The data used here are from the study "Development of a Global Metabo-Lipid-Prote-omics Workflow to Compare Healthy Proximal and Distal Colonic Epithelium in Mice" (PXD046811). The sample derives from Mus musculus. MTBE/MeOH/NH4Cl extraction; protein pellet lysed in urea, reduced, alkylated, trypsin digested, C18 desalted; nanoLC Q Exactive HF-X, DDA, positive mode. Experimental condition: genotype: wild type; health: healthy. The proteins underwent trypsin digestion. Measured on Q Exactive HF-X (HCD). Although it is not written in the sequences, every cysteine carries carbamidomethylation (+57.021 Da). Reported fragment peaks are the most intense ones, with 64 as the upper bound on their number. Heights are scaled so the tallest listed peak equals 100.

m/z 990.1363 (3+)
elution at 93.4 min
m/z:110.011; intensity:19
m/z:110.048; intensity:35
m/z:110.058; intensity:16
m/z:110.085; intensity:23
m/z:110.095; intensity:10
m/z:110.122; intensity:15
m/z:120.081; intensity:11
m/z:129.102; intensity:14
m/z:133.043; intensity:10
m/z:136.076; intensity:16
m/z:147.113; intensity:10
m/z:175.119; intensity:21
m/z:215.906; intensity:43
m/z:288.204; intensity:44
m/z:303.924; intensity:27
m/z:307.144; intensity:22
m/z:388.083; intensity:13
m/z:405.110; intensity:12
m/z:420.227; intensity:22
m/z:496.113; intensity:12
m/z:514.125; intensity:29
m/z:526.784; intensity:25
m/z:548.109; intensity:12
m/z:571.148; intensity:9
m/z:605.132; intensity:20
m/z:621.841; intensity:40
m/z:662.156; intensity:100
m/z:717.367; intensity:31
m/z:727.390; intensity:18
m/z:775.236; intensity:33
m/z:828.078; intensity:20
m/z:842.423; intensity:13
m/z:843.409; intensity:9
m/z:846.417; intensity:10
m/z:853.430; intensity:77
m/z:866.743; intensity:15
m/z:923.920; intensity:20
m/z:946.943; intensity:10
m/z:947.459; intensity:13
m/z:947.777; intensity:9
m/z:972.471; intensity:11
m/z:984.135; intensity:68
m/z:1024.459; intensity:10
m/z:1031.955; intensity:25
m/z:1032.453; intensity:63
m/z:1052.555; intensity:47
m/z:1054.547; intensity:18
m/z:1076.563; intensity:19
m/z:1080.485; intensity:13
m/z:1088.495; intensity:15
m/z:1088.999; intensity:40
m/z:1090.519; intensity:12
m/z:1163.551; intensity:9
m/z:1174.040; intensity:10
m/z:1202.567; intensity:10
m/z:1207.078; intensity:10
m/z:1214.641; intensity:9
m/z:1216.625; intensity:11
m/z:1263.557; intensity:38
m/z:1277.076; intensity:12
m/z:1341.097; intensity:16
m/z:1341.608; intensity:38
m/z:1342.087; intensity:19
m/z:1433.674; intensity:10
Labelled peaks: 175.119 [y(1)+] | 288.204 [y(2)+] | 621.841 [y(10)++] | 853.430 [y(14)++] | 1163.551 [y(20)++] | 1263.557 [b(11)+] | 1341.097 [b(23)++] | 843.409 [b(7)-H2O+] | 984.135 [precursor-H2O+++] | 120.081 [imm F] | 136.076 [imm Y] | 1341.608 [b(23)++ 13C]
Putative IDs:
* ELEDRFASEAN[Deamidated]GYQDNIARLEEEIR: 0.60
* other: 0.40
Neutral mass: 2967.387 Da